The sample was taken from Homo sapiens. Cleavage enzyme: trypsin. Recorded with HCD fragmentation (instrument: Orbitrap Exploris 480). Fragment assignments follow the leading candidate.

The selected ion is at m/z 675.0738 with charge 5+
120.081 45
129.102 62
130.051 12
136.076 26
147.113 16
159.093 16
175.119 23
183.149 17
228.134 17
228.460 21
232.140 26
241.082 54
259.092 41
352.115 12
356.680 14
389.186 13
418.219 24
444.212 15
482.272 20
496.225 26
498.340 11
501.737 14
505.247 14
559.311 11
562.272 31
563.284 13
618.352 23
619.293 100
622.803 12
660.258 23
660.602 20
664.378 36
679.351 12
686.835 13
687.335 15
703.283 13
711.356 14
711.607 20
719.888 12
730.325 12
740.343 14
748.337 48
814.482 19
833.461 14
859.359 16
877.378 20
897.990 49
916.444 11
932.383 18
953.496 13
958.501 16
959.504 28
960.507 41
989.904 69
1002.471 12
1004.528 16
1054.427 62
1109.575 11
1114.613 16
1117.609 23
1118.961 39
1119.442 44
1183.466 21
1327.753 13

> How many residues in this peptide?
29 amino acid residues.

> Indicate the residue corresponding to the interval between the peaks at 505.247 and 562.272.
The peaks are 57.025 apart, matching glycine (G) with residue mass 57.021.

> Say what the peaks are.
y1 +R = 175.119; y2 +G = 232.140; y3 +W = 418.219; y4 +S = 505.247; y5 +G = 562.272; y6 +G = 619.293; y7 +E = 748.337; y8 +E = 877.378; b4 = 496.225; b6 +PF = 740.343; b7^2 +F = 444.212; b16^2 = 932.383; b17^2 +D = 989.904; b18^2 +E = 1054.427; b18^3 = 703.283; b20^2 +EE = 1183.466; y7-H2O = 730.325; y8-H2O = 859.359; int. EE-H2O = 241.082; int. EE = 259.092; imm. F = 120.081; imm. W = 159.093

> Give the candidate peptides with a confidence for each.
SHRDPFFGGMTRDEDDDEEEEEEGGSWGR 99%

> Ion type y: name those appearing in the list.
y1, y2, y3, y4, y5, y6, y7 and y8.